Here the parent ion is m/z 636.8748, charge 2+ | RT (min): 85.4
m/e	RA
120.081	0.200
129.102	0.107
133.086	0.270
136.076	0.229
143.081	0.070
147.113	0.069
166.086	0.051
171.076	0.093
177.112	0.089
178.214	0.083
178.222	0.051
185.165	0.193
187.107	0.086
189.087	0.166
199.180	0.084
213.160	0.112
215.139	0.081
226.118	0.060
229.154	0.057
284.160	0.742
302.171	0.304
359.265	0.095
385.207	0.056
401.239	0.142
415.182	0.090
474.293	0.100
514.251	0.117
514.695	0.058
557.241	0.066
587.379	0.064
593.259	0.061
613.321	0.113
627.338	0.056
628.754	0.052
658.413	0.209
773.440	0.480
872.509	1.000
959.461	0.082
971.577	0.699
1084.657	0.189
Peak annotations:
* 129.102 = y1-18
* 147.113 = y1
* 171.076 = b2-18
* 185.165 = int IV-28
* 189.087 = b2
* 213.160 = int IV
* 215.139 = int TI
* 284.160 = b3-18
* 302.171 = b3
* 359.265 = y3
* 385.207 = int VVDA
* 401.239 = b4
* 415.182 = int DAID
* 474.293 = y4
* 587.379 = y5
* 658.413 = y6
* 773.440 = y7
* 872.509 = y8
* 971.577 = y9
* 1084.657 = y10
Rank 1: STIVVDAIDVLK (99%)
PTMs: none
Chemical formula: C57H101N13O19
Share of listed intensity explained: 72%
Bonds covered: 9 of 11
Protein's organism: Homo sapiens
Residues the ladder does not order: S1-T2, V10-L11

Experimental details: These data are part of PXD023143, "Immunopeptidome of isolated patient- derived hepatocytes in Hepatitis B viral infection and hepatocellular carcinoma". Sampled organism(s): Homo sapiens. The sample: extract: HLA-I bound peptides (immunoprecipitation). Digestion enzyme: none used. Spectra from Orbitrap Fusion Lumos, fragmentation method HCD.